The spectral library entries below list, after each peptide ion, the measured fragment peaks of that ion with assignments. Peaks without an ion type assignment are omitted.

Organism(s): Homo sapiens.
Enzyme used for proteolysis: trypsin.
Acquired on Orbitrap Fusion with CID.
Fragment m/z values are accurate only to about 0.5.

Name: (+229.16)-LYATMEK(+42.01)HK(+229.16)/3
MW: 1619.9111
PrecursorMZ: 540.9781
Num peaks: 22
257.24 36 y2^2+
342.32 55 y3^2+
376.27 82 y1
377.32 9 y1 M+1
397.91 17 y4-H2O^2+
406.68 5 y4^2+
472.45 13 y5^2+
506.20 5 b2
513.30 100 y2
523.14 17 y6^2+
535.08 62 precursor-H2O^3+
558.23 4 y7^2+
577.20 8 b3
623.46 40 b8^2+
639.88 7 y8^2+
678.43 22 b4
683.39 11 y3
812.39 6 y4
938.45 32 b6
939.63 6 b6 M+1
1108.58 18 b7
1109.58 7 b7 M+1
Probability correct: 99%

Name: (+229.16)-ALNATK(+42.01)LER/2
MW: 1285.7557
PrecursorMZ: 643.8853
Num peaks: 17
273.13 6 a1
301.20 12 b1
400.14 5 y3-NH3
414.21 13 b2
528.32 9 b3
570.26 6 y4-NH3
582.32 4 b4-NH3
587.32 6 y4
599.26 12 b4
635.12 100 precursor-H2O^2+
688.32 8 y5
759.46 10 y6
870.40 19 b6
873.46 24 y7
983.56 13 b7
986.52 23 y8
1112.61 26 b8
Probability correct: 99%

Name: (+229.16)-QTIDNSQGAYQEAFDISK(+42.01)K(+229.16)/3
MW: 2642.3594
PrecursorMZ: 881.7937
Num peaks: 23
376.23 40 y1
528.34 10 y2-H2O
546.29 51 y2
633.28 100 y3
634.33 12 y3 M+1
687.41 11 b4
746.51 28 y4
750.42 10 y10^2+
782.90 55 b12^2+
801.32 14 b5
809.62 19 b13-H2O^2+
818.45 75 b13^2+
861.64 69 y5
949.47 57 b15^2+
1006.13 87 b16^2+
1008.61 30 y6
1016.42 21 b7
1040.68 14 b17-H2O^2+
1049.62 39 b17^2+
1079.74 19 y7
1125.80 41 b18-H2O^2+
1144.67 31 b9
1307.64 28 b10
Probability correct: 99%

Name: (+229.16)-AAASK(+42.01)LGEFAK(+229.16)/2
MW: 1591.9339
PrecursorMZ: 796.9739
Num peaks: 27
273.24 7 a1
301.16 18 b1
344.31 7 a2
372.25 23 b2
376.29 35 y1
443.27 26 b3
447.30 21 y2
530.28 17 b4
594.34 46 y3
672.39 10 a5
682.43 25 b5-H2O
700.30 54 b5
701.33 7 b5 M+1
723.32 19 y4
780.38 100 y5
781.44 12 y5 M+1
785.48 12 a6
787.95 43 precursor-H2O^2+
813.41 47 b6
870.57 16 b7
893.55 56 y6
971.50 7 a8
999.57 36 b8
1063.75 22 y7
1146.60 16 b9
1150.80 35 y8
1292.87 28 y10
Probability correct: 99%

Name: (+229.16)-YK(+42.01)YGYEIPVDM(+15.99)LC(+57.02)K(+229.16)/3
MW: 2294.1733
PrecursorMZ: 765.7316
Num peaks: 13
376.35 30 y1
536.24 25 y2
538.31 20 b6^2+
554.44 100 y7^2+
594.93 23 b7^2+
610.70 14 y8^2+
649.38 13 y3
750.61 15 b10^2+
756.52 46 y10^2+
824.01 29 b11^2+
911.35 18 y5
1075.55 21 b6
1107.39 25 y7
Probability correct: 99%

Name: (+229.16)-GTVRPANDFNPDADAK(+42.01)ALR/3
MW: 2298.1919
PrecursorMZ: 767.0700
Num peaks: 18
499.81 12 y9^2+
520.83 100 b8^2+ or y14^3+
594.31 11 b9^2+
600.34 60 y5
642.40 11 b10-H2O^2+
651.26 47 b10^2+
699.94 13 b11^2+
757.63 73 b12^2+
786.37 39 y7
850.49 83 b14^2+
886.00 19 b15^2+
961.93 8 b16-H2O^2+
970.97 10 b16^2+
998.48 22 y9
1063.06 11 b18^2+
1112.47 13 y10
1259.71 26 y11
1260.71 12 y11 M+1
Probability correct: 99%